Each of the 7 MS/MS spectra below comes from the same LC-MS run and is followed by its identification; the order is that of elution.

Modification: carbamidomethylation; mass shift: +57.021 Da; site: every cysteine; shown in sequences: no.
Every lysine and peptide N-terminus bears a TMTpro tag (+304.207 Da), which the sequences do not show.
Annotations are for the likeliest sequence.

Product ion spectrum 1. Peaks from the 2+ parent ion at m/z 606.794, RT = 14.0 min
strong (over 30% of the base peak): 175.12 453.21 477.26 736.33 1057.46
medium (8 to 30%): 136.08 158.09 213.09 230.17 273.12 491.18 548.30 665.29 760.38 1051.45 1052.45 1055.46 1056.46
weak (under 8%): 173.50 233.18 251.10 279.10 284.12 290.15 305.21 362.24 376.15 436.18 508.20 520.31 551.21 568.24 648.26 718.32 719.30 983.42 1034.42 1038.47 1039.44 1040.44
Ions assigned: imm(Y) 136.08 | y1-NH3 158.09 | y1 175.12 | int. PD 213.09 | int. DY-CO 251.10 | y2-NH3 273.12 | int. DY 279.10 | int. DAP 284.12 | y2 290.15 | cleaved tag 305.21 | b1 362.24 | int. PDY 376.15 | y3-NH3 436.18 | y3 453.21 | b2 477.26 | int. PDYD 491.18 | a3 520.31 | b3 548.30 | y4-NH3 551.21 | y4 568.24 | y5-NH3 648.26 | y5 665.29 | y6-H2O 718.32 | y6-NH3 719.30 | y6 736.33 | b5 760.38 | b7 1038.47
Rank 1: GDAPDYDR
Probability: 99%
Alternatives: none in contention
Elemental formula: C45[13C]7H78N12[15N]2O19; Calculated monoisotopic mass: 1211.5743 Da

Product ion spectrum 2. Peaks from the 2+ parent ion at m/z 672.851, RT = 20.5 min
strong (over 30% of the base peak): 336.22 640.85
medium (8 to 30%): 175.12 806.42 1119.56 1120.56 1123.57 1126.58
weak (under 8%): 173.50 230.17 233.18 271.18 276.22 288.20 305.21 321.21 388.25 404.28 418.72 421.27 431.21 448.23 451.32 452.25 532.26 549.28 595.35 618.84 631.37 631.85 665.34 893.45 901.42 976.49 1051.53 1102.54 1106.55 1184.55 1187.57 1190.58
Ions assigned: y1 175.12 | y2-NH3 271.18 | y2 288.20 | cleaved tag 305.21 | y3-NH3 431.21 | y3 448.23 | b1 452.25 | y4-NH3 532.26 | y4 549.28 | b4-CH4SO 631.37 | parent-CH4SO 2+ 640.85 | y7 806.42 | y8 893.45
Rank 1: M[+15.9949]SGVTTCLR
Probability: 90%
Alternatives: none in contention
Elemental formula: C48[13C]7H98N14[15N]2O18S2; Calculated monoisotopic mass: 1343.6862 Da

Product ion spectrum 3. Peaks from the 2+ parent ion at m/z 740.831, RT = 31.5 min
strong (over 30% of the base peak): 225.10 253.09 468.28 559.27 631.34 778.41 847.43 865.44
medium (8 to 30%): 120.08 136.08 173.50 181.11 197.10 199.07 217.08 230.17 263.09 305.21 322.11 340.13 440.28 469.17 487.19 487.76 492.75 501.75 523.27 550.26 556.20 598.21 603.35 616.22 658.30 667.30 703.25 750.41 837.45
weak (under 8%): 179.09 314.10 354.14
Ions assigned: imm(F) 120.08 | imm(Y) 136.08 | int. SH-CO 197.10 | int. DT-H2O 199.07 | int. DT 217.08 | int. SH 225.10 | int. HD 253.09 | y2 263.09 | cleaved tag 305.21 | int. SHD-H2O 322.11 | int. SHD 340.13 | int. HDT 354.14 | a1 440.28 | b1 468.28 | int. HDTD 469.17 | int. FSHD 487.19 | b5-H2O 2+ 492.75 | b5 2+ 501.75 | b6-H2O 2+ 550.26 | b6 2+ 559.27 | y5-H2O 598.21 | a2 603.35 | y5 616.22 | b2 631.34 | b8-H2O 2+ 658.30 | b8 2+ 667.30 | y6 703.25 | a3 750.41 | b3 778.41 | a4 837.45 | b4-H2O 847.43 | b4 865.44
Rank 1: YYFSHDTDE
Probability: 99%
Alternatives: none in contention
Elemental formula: C61[13C]7H90N12[15N]2O23; Calculated monoisotopic mass: 1479.6479 Da

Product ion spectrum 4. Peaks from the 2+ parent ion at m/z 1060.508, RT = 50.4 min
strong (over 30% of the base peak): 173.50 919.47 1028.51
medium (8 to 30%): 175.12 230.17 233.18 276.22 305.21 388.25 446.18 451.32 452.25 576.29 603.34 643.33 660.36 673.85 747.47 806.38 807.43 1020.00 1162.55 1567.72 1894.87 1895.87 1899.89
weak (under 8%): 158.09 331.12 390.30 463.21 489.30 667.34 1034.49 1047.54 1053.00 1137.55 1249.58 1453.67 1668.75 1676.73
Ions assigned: y1-NH3 158.09 | y1 175.12 | cleaved tag 305.21 | int. SGAD 331.12 | y3-NH3 446.18 | b1 452.25 | y3 463.21 | b2-CH4SO 489.30 | y4 576.29 | b3-CH4SO 603.34 | b4-CH4SO 660.36 | b3 667.34 | y6 806.38 | b5-CH4SO 807.43 | y7 919.47 | parent-CH4SO 2+ 1028.51 | y8 1034.49 | b9-CH4SO 1137.55 | y10 1162.55 | y11 1249.58 | y13 1453.67 | y14 1567.72 | y15 1668.75
Rank 1: M[+15.9949]TNGFSGADLTEICQR
Probability: 99%
Alternatives: none in contention
Elemental formula: C81[13C]7H143N23[15N]2O31S2; Calculated monoisotopic mass: 2118.9999 Da

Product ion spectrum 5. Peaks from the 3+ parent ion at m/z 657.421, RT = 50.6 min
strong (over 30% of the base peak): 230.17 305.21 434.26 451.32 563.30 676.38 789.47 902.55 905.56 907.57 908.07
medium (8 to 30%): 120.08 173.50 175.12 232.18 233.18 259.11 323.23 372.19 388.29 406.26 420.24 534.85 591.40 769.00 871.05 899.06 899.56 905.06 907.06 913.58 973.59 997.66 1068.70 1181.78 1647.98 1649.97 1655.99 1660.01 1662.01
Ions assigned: cleaved tag 305.21 | a1 406.26 | b1 434.26 | y1 451.32 | y4 2+ 534.85 | b2 563.30 | y5 2+ 591.40 | b3 676.38 | y8 2+ 769.00 | b4 789.47 | b5 902.55 | b6 973.59 | y3 997.66 | y4 1068.70 | y5 1181.78
Rank 1: EEILLANKK
Probability: 99%
Alternatives: none in contention
Elemental formula: C71[13C]21H159N15[15N]6O24; Calculated monoisotopic mass: 1969.2393 Da

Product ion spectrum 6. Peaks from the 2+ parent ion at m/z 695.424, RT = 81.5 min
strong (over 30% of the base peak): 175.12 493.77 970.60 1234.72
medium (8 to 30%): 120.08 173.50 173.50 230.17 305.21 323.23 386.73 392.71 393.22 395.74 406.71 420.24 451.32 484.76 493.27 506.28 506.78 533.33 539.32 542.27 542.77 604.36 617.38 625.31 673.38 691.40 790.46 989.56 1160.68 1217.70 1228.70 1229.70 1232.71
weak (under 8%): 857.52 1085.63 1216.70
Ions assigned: y1 175.12 | cleaved tag 305.21 | b1 420.24 | b2 533.33 | b3 604.36 | b4-H2O 673.38 | b4 691.40 | b5 790.46 | y8 857.52 | y9 970.60 | b7 989.56
Rank 1: DLASVQALLR
Probability: 99%
Alternatives: none in contention
Elemental formula: C55[13C]7H109N15[15N]2O18; Calculated monoisotopic mass: 1388.8312 Da

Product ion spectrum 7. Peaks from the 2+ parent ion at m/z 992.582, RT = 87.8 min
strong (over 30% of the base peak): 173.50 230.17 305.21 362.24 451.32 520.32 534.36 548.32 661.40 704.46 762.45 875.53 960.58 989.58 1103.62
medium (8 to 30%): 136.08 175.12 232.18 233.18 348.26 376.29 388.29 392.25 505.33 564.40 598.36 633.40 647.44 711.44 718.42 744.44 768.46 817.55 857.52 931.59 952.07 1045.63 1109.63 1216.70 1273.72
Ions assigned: cleaved tag 305.21 | b1 362.24 | y1 451.32 | a2 520.32 | y2-CH4SO 534.36 | b2 548.32 | y2 598.36 | a3 633.40 | y3-CH4SO 647.44 | b3 661.40 | y4-CH4SO 704.46 | y3 711.44 | b4-H2O 744.44 | b4 762.45 | y4 768.46 | y5-CH4SO 817.55 | b5-H2O 857.52 | b5 875.53 | y6-CH4SO 931.59 | parent-CH4SO 2+ 960.58 | b6 989.58 | y7-CH4SO 1045.63 | b7 1103.62 | y7 1109.63 | b8 1216.70 | b9 1273.72
Rank 1: GWLTINNIGIM[+15.9949]K
Probability: 99%
Alternatives: none in contention
Elemental formula: C78[13C]14H152N18[15N]4O23S; Calculated monoisotopic mass: 1983.1472 Da

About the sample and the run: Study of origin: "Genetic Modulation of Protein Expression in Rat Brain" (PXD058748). The sample is from Rattus norvegicus. Conditions of this sample: material: whole brain. The proteins underwent trypsin digestion. Spectra from Orbitrap Fusion, fragmentation method HCD.